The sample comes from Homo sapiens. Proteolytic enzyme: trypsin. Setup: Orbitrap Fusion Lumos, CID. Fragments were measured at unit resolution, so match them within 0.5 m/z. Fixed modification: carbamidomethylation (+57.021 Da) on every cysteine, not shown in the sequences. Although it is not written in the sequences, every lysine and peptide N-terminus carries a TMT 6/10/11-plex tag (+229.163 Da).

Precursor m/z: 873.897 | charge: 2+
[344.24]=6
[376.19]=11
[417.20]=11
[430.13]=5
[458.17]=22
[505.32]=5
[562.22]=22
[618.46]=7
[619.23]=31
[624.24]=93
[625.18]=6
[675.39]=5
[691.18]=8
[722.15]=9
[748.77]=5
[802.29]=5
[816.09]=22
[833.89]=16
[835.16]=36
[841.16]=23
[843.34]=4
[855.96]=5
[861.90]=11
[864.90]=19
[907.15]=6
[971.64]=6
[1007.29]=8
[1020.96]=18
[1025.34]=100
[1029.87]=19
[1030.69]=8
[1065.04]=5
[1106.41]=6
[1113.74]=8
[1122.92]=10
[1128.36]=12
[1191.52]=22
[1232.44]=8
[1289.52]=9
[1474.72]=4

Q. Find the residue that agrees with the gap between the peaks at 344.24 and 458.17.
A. A gap of 113.93 fits asparagine (N), residue mass 114.04.

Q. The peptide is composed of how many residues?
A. Residue count: 13.

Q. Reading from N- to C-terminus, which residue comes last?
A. Arginine, R.

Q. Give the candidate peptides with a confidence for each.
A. NNPS[+79.9663]PPPDSDLER
Probability correct: 0.99

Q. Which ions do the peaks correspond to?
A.
y(3): 417.20
y(5): 619.23
y(9): 1025.34
y(11): 1289.52
b(1): 344.24
b(2): 458.17
b(4): 722.15
b(8): 1128.36
y(9)-H2O: 1007.29
y(11)-H3PO4: 1191.52
b(4)-H3PO4: 624.24
b(5)-NH3: 802.29
b(10)-H3PO4: 1232.44
b(12)-H3PO4: 1474.72
a(2): 430.13
prec-H2O²⁺: 864.90
b(4)-H3PO4 13C: 625.18

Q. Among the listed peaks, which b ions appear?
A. b1, b2, b4 and b8.

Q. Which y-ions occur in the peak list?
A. y3, y5, y9 and y11.

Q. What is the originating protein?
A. Protein phosphatase EYA1 (EYA1, Q99502), residues 311 to 323; number of other genes with the same peptide: 1.